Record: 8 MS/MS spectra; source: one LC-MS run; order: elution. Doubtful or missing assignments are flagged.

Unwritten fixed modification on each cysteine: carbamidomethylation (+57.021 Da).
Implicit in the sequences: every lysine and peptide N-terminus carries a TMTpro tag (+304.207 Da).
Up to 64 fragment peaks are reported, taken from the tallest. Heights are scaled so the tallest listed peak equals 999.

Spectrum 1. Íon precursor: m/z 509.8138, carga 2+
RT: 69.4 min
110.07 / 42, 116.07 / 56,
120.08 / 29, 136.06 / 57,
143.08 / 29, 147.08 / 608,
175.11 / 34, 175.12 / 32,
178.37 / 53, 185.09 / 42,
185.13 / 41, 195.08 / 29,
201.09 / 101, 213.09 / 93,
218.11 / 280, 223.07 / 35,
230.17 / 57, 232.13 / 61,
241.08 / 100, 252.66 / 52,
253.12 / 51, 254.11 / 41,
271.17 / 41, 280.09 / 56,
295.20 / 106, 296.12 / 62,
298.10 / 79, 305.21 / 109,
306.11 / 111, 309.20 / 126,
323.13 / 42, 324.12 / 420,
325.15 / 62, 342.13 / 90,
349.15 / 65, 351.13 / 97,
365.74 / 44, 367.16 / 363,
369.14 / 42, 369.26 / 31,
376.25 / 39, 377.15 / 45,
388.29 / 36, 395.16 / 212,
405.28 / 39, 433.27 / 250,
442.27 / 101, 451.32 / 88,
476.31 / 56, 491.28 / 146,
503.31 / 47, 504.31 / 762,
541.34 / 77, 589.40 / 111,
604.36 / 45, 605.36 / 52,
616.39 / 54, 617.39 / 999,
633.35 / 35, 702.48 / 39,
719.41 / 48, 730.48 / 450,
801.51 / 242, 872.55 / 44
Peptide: QAILAAQ
Assignment confidence: 98%
Mods: only the fixed ones
Explained intensity: 53%
Bond coverage: 6 of 6
Peak labels: 143.08 = AA internal | 147.08 = y(1) | 185.13 = AI internal | 201.09 = y(2)-NH3 | 218.11 = y(2) | 305.21 = whole tag | 405.28 = a(1) | 433.27 = b(1) | 476.31 = a(2) | 504.31 = b(2) | 589.40 = a(3) | 617.39 = b(3) | 702.48 = a(4) | 730.48 = b(4) | 801.51 = b(5) | 872.55 = b(6)

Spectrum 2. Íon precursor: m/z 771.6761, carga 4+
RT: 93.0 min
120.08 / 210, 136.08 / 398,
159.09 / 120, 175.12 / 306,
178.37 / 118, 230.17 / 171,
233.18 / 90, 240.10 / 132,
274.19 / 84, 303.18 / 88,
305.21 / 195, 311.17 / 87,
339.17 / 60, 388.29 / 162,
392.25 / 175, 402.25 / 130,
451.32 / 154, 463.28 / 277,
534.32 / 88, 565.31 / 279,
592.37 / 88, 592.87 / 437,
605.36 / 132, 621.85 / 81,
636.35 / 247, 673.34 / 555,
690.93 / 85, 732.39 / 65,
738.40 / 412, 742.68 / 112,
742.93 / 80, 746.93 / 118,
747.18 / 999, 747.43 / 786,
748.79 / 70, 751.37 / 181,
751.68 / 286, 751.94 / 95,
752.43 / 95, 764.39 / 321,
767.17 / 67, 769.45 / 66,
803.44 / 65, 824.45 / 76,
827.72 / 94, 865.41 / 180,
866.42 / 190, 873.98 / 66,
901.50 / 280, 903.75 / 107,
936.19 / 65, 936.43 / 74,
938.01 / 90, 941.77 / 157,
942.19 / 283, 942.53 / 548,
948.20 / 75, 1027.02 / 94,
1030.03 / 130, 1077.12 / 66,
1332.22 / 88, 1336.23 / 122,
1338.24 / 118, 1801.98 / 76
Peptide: SAAAFKPVGSTSVKS(ph)PSWQR
Assignment confidence: 60%
Next best: SAAAFKPVGSTS(ph)VKSPSWQR, probability 15%; SAAAFKPVGS(ph)TSVKSPSWQR, probability 15%; SAAAFKPVGST(ph)SVKSPSWQR, probability 10%
Positional isomers that this scan does not fully resolve.
Peak labels (top candidate): 120.08 = immonium F | 159.09 = immonium W | 175.12 = y(1) | 303.18 = y(2) | 305.21 = whole tag | 392.25 = b(1) | 463.28 = b(2) | 534.32 = b(3) | 592.87 = b(6)^2+ | 605.36 = b(4) | 673.34 = y(5) | 690.93 = b(8)^2+ | 747.18 = precursor-H3PO4^4+ | 747.43 = precursor-H3PO4^4+ 13C | 748.79 = b(14)^3+ | 752.43 = b(5) | 767.17 = precursor-H2O^4+ | 803.44 = y(12)-H3PO4^2+ | 901.50 = y(14)-H3PO4^2+ | 1801.98 = y(14)-H3PO4

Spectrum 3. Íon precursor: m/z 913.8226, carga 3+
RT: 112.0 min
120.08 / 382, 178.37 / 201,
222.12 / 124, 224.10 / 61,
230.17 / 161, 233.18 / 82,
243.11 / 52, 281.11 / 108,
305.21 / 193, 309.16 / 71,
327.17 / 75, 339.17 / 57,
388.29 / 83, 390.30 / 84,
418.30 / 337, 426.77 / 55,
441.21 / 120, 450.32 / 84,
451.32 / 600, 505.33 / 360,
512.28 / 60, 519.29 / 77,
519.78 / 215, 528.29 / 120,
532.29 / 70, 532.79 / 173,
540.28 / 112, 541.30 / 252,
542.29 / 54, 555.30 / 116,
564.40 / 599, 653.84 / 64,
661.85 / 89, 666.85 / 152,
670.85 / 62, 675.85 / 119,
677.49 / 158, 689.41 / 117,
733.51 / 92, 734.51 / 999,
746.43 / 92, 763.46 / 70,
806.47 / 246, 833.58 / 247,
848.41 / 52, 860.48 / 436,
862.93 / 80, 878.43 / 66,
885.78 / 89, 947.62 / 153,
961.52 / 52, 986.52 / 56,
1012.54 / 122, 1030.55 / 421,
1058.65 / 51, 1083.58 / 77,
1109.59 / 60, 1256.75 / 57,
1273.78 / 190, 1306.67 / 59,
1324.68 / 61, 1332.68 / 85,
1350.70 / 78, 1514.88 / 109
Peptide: LSPSGNTS(ph)PPGSPTQNVGLLK
Assignment confidence: 98%
Mods: phosphorylation on S8
Explained intensity: 60%
Bond coverage: 15 of 20
Peak labels: 243.11 = QN internal | 305.21 = whole tag | 309.16 = PTQ-H2O internal | 327.17 = PTQ internal | 339.17 = PPGS internal | 390.30 = a(1) | 418.30 = b(1) | 441.21 = PTQN internal | 451.32 = y(1) | 505.33 = b(2) | 540.28 = PTQNV internal | 564.40 = y(2) | 677.49 = y(3) | 689.41 = b(4) | 734.51 = y(4) | 746.43 = b(5) | 806.47 = y(13)^2+ | 833.58 = y(5) | 860.48 = b(6) | 947.62 = y(6) | 961.52 = b(7) | 1030.55 = b(8)-H3PO4 | 1058.65 = y(7)-NH3 | 1256.75 = y(9)-NH3 | 1273.78 = y(9) | 1514.88 = y(12)

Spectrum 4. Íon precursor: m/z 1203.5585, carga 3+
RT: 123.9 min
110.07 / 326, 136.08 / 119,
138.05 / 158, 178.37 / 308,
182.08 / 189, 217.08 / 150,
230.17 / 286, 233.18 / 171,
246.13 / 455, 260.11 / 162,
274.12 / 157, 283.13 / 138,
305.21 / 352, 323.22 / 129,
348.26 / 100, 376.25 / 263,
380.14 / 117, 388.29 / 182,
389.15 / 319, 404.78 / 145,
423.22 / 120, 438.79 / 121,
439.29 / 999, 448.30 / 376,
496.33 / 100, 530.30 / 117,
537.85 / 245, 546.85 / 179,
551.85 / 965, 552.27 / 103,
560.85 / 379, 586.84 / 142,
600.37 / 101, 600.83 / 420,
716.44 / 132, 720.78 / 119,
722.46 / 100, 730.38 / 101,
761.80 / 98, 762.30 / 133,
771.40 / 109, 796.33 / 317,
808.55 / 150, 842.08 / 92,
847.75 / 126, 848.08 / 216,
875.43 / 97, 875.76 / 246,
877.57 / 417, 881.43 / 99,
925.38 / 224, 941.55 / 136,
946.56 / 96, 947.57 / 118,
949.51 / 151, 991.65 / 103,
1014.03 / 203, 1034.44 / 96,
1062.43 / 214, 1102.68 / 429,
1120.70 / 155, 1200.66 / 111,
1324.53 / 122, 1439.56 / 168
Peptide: AKS(ph)PQPPVEEEDEHFDDTVVCLDTY
Assignment confidence: 90%
Mods: phosphorylation on S3
Explained intensity: 53%
Bond coverage: 5 of 24
Peak labels: 110.07 = immonium H | 136.08 = immonium Y | 182.08 = y(1) | 217.08 = DT internal | 246.13 = CL-CO internal | 260.11 = VC internal | 274.12 = CL internal | 283.13 = y(2) | 305.21 = whole tag | 348.26 = a(1) | 376.25 = b(1) | 380.14 = y(3)-H2O | 389.15 = CLD internal | 404.78 = b(2)^2+ | 423.22 = PPVE internal | 439.29 = b(3)-H3PO4^2+ | 551.85 = b(5)-H3PO4^2+ | 552.27 = PPVEE internal | 600.37 = b(6)-H3PO4^2+ | 600.83 = b(5)^2+ | 808.55 = b(2) | 877.57 = b(3)-H3PO4 | 949.51 = b(12)-H3PO4^2+ | 1014.03 = b(13)-H3PO4^2+ | 1102.68 = b(5)-H3PO4 | 1200.66 = b(5)

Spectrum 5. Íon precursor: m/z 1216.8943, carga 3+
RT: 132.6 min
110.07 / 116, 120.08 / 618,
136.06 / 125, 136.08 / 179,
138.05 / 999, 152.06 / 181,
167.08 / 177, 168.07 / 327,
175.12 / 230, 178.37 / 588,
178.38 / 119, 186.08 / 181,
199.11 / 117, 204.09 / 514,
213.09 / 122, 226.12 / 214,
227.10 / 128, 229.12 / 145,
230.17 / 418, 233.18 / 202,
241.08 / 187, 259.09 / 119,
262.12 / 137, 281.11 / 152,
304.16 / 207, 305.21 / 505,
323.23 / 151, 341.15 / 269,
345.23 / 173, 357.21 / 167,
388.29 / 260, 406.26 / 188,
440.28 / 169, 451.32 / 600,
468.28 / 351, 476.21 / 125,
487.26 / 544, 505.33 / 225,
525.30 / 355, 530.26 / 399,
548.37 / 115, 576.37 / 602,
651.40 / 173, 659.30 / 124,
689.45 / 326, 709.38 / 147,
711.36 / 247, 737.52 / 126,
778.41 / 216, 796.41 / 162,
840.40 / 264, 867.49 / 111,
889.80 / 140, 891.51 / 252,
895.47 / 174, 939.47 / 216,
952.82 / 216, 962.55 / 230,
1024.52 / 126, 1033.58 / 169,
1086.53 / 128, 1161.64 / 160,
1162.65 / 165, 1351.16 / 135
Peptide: TVAISDAAQLPQDYCTTPGGTLFS(ph)TT(ph)PGGTR isolated at M+1
Assignment confidence: 25%
Next best: TVAISDAAQLPQDYCTTPGGTLFST(ph)T(ph)PGGTR isolated at M+1, probability 10%; TVAISDAAQLPQDYCTT(ph)PGGTLFS(ph)TTPGGTR isolated at M+1, probability 10%; TVAISDAAQLPQDYCTTPGGTLFS(ph)T(ph)TPGGTR isolated at M+1, probability 5%; something unlisted, probability 50%
Positional isomers that this scan does not fully resolve.
Peak labels (top candidate): 120.08 = immonium F | 136.08 = immonium Y | 175.12 = y(1) | 305.21 = whole tag | 341.15 = PQD internal | 406.26 = b(1) | 487.26 = y(5) | 505.33 = b(2) | 548.37 = a(3) | 576.37 = b(3) | 689.45 = b(4) | 891.51 = b(6) | 962.55 = b(7) | 1033.58 = b(8) | 1161.64 = b(9) | 1162.65 = b(9) 13C

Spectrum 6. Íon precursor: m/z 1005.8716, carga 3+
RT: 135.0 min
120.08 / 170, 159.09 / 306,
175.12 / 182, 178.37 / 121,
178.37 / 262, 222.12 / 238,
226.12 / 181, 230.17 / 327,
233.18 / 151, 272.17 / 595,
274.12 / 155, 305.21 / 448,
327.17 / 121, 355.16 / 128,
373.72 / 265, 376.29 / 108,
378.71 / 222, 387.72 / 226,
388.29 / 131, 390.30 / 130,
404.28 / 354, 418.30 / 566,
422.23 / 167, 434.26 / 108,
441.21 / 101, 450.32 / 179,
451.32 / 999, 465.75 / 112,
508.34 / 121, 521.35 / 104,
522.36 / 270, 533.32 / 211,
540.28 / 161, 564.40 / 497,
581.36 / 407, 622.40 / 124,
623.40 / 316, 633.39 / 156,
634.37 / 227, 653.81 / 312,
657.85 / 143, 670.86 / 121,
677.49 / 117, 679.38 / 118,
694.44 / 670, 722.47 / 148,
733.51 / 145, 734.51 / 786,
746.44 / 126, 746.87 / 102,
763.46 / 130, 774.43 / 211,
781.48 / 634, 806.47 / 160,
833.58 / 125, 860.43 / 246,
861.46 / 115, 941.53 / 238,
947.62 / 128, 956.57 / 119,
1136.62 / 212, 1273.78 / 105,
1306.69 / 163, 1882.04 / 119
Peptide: LYLSPSGNTS(ph)PPGSPTQNVGLLK
Assignment confidence: 80%
Next best: LYLSPSGNT(ph)SPPGSPTQNVGLLK, probability 10%
Positional isomers that this scan does not fully resolve.
Peak labels (top candidate): 305.21 = whole tag | 327.17 = PTQ internal | 390.30 = a(1) | 418.30 = b(1) | 441.21 = PTQN internal | 451.32 = y(1) | 540.28 = PTQNV internal | 564.40 = y(2) | 581.36 = b(2) | 677.49 = y(3) | 694.44 = b(3) | 734.51 = y(4) | 763.46 = b(4)-H2O | 781.48 = b(4) | 806.47 = y(13)^2+ | 833.58 = y(5) | 947.62 = y(6) | 1136.62 = b(8) | 1273.78 = y(9) | 1306.69 = b(10)-H3PO4

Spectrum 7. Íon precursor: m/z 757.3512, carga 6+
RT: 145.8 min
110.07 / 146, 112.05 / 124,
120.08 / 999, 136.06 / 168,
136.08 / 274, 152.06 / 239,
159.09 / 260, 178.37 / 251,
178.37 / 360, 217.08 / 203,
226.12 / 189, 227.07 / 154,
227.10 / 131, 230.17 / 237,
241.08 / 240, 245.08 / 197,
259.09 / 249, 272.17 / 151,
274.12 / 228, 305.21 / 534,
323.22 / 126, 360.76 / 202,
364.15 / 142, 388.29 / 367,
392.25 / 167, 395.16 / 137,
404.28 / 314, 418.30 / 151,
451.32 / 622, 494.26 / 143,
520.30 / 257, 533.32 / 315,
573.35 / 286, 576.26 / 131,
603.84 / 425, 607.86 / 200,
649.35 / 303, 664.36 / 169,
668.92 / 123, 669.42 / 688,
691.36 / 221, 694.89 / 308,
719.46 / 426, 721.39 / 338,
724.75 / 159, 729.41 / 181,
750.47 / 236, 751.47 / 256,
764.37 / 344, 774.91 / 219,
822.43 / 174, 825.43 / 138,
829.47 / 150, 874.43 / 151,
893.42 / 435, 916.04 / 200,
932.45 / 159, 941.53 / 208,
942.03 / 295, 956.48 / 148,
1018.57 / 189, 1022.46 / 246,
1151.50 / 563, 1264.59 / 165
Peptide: SQEDEEEISTSPGVSEFVSDAFDTCS(ph)LNQEDLRK isolated at M+2
Assignment confidence: 90%
Mods: phosphorylation on S26
Explained intensity: 39%
Bond coverage: 12 of 33
Peak labels: 120.08 = immonium F | 305.21 = whole tag | 360.76 = y(3)^2+ | 364.15 = SEF internal | 392.25 = b(1) | 451.32 = y(1) | 520.30 = b(2) | 603.84 = y(7)^2+ | 649.35 = b(3) | 694.89 = y(9)-H3PO4^2+ | 764.37 = b(4) | 774.91 = y(10)-H3PO4^2+ | 825.43 = y(11)-H3PO4^2+ | 874.43 = y(11)^2+ | 893.42 = b(5) | 956.48 = y(13)-H3PO4^2+ | 1022.46 = b(6) | 1151.50 = b(7) | 1264.59 = b(8)

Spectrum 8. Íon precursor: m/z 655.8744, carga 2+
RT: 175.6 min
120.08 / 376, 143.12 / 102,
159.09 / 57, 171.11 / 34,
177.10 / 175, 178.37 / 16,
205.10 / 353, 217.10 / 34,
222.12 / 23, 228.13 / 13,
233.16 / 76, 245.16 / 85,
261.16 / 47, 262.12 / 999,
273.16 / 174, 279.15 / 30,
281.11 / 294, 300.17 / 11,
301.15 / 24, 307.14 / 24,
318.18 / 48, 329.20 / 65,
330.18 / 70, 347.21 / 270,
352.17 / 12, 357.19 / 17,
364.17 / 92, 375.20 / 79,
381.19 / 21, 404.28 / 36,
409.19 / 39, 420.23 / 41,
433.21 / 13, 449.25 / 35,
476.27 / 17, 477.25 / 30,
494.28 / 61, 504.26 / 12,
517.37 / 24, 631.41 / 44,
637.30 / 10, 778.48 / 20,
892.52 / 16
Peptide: VLNFNTWI
Assignment confidence: 75%
Next best: something unlisted, probability 25%
Peak labels: 120.08 = immonium F | 159.09 = immonium W | 300.17 = y(2)-H2O | 318.18 = y(2) | 404.28 = b(1) | 517.37 = b(2) | 631.41 = b(3) | 778.48 = b(4) | 892.52 = b(5)

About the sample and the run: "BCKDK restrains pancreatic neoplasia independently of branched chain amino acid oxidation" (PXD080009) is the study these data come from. The specimen is from Mus musculus. Pancreas ground under liquid nitrogen, lysed with SDC, S-trap tryptic digestion, TMTpro 16-plex labelling, Fe-NTA phosphopeptide enrichment, nanoLC Orbitrap Fusion Lumos with FAIMS, DDA hrMS2. Digest: trypsin. Instrument: Orbitrap Fusion Lumos; fragmentation: HCD.